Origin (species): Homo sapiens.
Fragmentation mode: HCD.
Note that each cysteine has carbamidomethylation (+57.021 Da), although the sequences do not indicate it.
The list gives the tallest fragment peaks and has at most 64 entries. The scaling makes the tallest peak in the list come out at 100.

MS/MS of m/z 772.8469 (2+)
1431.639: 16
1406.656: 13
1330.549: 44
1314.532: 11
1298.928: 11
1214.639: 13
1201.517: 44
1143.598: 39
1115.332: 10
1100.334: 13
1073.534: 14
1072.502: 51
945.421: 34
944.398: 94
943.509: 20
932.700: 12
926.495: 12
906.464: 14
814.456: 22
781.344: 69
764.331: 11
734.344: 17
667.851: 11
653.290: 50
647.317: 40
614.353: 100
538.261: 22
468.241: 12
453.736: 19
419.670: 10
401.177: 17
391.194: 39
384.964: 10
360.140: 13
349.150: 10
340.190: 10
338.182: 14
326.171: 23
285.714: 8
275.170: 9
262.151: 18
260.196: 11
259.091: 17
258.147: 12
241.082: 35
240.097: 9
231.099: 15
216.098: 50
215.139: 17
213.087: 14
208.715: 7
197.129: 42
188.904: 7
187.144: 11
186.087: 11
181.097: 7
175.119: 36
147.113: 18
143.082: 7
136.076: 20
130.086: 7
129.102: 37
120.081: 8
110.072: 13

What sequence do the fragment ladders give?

For precursor m/z 772.8469 and charge 2+: neutral mass 1543.679 Da.

y series, reading in from the C-terminus, initial value water plus a proton (19.018):
y1 175.119: +156.101 = R
y2 262.151: +87.032 = S
y3 391.194: +129.043 = E
y4 538.261: +147.067 = F
y5 653.290: +115.029 = D
y6 781.344: +128.054 = Q
y7 944.398: +163.054 = Y
y9 1201.517: +257.119 = a gap, perhaps A + W, or E + K, or E + Q
y10 1330.549: +129.032 = E
Remaining mass between the last y ion and MH+: 214.14 = a gap, perhaps L/I + T

The steps fix (214.14 Da)E(257.119 Da)YQDFESR, where a mass stands for residues that they leave open.

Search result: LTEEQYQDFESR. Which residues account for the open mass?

LT accounts for the 214.14 gap (calc. 214.132).
EQ accounts for the 257.119 gap (calc. 257.101).
The whole peptide comes to 1543.679 Da, against 1543.679 measured.

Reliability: 0.99
What each peak is:
  175.119 y1
  262.151 y2
  391.194 y3
  538.261 y4
  653.290 y5
  781.344 y6
  944.398 y7
  1201.517 y9
  1330.549 y10
  215.139 b2
  197.129 b2-18
  326.171 b3-18
  187.144 a2
  764.331 precursor-17^2
  360.140 int. TEE
  120.081 F immonium
  136.076 Y immonium